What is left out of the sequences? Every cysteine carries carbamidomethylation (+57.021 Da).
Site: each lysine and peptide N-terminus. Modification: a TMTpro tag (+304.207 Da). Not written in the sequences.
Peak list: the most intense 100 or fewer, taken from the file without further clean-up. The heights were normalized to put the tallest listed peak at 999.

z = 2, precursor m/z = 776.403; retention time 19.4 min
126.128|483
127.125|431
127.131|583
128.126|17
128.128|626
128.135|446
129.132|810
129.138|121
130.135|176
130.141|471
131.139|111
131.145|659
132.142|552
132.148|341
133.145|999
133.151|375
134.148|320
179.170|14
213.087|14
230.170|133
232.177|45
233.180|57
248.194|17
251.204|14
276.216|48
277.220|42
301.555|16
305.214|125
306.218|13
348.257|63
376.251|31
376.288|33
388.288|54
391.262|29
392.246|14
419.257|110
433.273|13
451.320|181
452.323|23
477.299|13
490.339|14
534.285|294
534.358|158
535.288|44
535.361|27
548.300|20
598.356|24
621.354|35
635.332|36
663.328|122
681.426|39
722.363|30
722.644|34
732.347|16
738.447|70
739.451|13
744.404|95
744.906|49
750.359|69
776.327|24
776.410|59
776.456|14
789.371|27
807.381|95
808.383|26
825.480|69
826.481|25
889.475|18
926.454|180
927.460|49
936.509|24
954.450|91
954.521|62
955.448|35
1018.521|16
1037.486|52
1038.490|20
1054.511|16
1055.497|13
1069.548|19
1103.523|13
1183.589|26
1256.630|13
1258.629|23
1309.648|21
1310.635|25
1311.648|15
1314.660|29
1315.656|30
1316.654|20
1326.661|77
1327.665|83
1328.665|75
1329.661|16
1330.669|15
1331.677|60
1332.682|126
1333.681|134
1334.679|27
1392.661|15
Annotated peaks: y1 (451.320), y2 (598.356), y5 (889.475), y6 (1018.521), b1 (419.257), b2 (534.285), b3 (663.328), b4 (750.359), b5 (807.381), b6 (954.450), y2-CH4SO (534.358), y3-CH4SO (681.426), y4-CH4SO (738.447), y5-CH4SO (825.480), y6-CH4SO (954.521), y7-CH4SO (1069.548), b4-H2O (732.347), b5-H2O (789.371), b7-CH4SO (1037.486), a1 (391.262), a3 (635.332), a4 (722.363), a6 (926.454), prec-CH4SO++ (744.404), tag ion (305.214), reporter (126.128), reporter (127.125), reporter (127.131), reporter (128.126), reporter (128.128), reporter (128.135), reporter (129.132), reporter (129.138), reporter (130.135), reporter (130.141), reporter (131.139), reporter (131.145), reporter (132.142), reporter (132.148), reporter (133.145), reporter (133.151), reporter (134.148), tag ion M+1 (306.218), y1 M+1 (452.323), b2 M+1 (535.288), y2-CH4SO M+1 (535.361), y4-CH4SO M+1 (739.451), prec-CH4SO++ M+1 (744.906), b5 M+1 (808.383), y5-CH4SO M+1 (826.481), a6 M+1 (927.460), b6 M+1 (955.448), b7-CH4SO M+1 (1038.490)
Top candidate: NDESGFM[Oxidation]K (high, 99%)
Modified residues: oxidation on M7 | Molecular formula: C54[13C]14H108N12[15N]4O22S | Monoisotopic mass: 1550.7896 Da | Matched intensity: 85% | Cleavages seen: 7 of 7 | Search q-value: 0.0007 | From protein: Pro-MCH (Pmch, P14200) | Protein positions: 68-75 | Neutral mass: 1550.791 Da | Stretches of unproven order: none

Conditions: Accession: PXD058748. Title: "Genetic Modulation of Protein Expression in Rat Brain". This one is from Rattus norvegicus. Experimental condition: material: whole brain. The protease here was trypsin. The instrument was Orbitrap Fusion, and the fragmentation method was HCD.